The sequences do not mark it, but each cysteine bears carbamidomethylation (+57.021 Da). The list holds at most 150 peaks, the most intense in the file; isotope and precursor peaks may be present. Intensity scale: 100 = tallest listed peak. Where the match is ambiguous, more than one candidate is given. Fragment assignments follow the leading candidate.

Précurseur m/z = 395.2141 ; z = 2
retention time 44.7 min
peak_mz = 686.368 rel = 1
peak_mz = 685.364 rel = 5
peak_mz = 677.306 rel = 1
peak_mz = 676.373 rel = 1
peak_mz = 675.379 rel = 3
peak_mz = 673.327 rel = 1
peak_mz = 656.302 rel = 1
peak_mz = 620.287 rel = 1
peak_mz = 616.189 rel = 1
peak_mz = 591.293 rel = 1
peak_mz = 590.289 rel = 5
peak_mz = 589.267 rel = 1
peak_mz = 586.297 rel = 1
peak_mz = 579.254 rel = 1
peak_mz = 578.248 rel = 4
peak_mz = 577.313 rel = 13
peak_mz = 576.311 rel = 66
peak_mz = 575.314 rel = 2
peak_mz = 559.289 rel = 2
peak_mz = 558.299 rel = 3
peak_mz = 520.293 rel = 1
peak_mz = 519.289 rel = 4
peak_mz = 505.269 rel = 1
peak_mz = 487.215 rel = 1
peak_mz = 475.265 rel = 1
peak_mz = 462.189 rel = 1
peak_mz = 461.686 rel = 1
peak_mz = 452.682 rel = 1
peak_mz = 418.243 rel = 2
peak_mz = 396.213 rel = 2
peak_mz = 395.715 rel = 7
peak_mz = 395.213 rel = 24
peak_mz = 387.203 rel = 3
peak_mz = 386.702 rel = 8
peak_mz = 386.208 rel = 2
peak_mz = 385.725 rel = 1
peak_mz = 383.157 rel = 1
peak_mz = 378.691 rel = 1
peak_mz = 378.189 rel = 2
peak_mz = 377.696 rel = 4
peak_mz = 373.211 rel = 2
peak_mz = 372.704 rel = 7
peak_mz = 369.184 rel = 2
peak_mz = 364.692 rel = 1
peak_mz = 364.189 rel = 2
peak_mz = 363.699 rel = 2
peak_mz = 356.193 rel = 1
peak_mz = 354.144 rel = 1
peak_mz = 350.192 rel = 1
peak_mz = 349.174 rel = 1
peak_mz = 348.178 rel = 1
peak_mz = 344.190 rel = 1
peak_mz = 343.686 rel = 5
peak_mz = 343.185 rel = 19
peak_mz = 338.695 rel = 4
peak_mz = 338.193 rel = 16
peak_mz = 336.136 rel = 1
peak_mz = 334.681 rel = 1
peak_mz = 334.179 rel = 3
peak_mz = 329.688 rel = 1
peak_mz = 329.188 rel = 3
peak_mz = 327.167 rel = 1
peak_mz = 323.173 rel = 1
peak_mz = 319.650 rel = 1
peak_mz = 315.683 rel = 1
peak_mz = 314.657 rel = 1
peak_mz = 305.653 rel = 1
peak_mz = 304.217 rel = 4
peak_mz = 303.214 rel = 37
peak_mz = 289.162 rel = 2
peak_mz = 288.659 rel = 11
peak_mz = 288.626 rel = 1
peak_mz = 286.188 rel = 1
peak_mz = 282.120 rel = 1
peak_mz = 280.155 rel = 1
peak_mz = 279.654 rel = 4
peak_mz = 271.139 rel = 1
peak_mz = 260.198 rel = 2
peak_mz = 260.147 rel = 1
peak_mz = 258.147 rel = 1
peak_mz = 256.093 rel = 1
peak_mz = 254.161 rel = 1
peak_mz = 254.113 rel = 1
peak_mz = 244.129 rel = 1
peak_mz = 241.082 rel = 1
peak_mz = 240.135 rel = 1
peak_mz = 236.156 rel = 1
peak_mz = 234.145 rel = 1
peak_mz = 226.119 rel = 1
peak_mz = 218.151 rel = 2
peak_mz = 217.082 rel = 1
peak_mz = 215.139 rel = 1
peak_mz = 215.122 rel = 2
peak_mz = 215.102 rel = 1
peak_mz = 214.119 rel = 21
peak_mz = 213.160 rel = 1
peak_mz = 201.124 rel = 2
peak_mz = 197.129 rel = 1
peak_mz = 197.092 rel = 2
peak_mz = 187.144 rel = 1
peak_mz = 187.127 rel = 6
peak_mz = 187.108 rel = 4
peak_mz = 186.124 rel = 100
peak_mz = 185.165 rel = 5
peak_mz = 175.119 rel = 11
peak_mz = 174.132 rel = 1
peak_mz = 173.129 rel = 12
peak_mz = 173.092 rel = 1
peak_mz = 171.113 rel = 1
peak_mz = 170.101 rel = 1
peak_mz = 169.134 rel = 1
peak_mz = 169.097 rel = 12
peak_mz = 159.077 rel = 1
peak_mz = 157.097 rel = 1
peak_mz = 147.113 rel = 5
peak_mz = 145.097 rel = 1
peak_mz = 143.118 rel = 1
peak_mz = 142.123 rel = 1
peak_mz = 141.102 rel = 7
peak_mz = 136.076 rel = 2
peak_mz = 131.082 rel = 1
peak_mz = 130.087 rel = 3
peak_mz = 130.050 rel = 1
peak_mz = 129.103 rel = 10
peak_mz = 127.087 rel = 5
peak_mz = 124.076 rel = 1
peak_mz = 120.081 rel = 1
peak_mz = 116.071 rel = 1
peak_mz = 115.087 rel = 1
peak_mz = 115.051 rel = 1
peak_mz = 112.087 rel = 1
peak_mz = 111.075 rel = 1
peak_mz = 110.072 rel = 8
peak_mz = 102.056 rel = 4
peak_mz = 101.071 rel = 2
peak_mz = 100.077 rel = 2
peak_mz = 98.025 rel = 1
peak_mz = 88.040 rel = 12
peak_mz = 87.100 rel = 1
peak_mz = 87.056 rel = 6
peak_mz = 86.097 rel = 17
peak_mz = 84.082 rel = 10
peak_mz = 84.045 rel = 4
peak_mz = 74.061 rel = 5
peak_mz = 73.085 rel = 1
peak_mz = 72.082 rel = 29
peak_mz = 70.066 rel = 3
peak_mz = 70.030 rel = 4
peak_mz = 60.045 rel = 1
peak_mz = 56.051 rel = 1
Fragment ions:
a2	186.12
y5	576.31
y2	303.21
immonium V	72.08
precursor++	395.21
b2	214.12
y6++	338.19
y5 iso1	577.31
immonium D	88.04
y1	175.12
y5++	288.66
internal VG-CO	129.10
immonium K-NH3	84.08
precursor-NH3++	386.70
precursor++ iso1	395.72
a2 iso1	187.13
a1	87.06
immonium T	74.06
y4	519.29
y6++ iso1	338.70
y2 iso1	304.22
y5-H2O++	279.65
y5-H2O	558.30
precursor-NH3++ iso1	387.20
y6-H2O++	329.19
y6	675.38
y5++ iso1	289.16
y5-NH3	559.29
y3	418.24
precursor-H2O++	386.21
precursor++ iso2	396.21
b2-NH3	197.09
b2 iso1	215.12
immonium R-NH3	112.09
b3	271.14
internal VG	157.10
y6-H2O++ iso1	329.69
y4 iso1	520.29
y4++	260.15
y2-NH3	286.19
b5	487.22
internal GT	159.08
internal VGT-H2O	240.14
b3-NH3	254.11
immonium V iso1	73.09
internal TD	217.08
internal VGT	258.15
internal GT-CO	131.08
internal DK	244.13
y5-H2O++ iso1	280.16
Ranking:
1. NVGTDKR (confidence 99%)
Theoretical neutral mass: 788.4141 Da
Cleavages seen: 6 of 6
From protein: RNA polymerase-associated protein RTF1 (RTF1, P53064)
Precursor neutral mass: 788.414 Da
Specificity: one end was not made by the enzyme

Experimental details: Sampled organism(s): Saccharomyces cerevisiae. The sample: treatment: anti-FLAG pull-down (bait Xrn1-FLAG); extract: SDS-PAGE in-gel tryptic digest. The proteins were cleaved with trypsin. Precursors were fragmented using HCD; instrument: Q Exactive.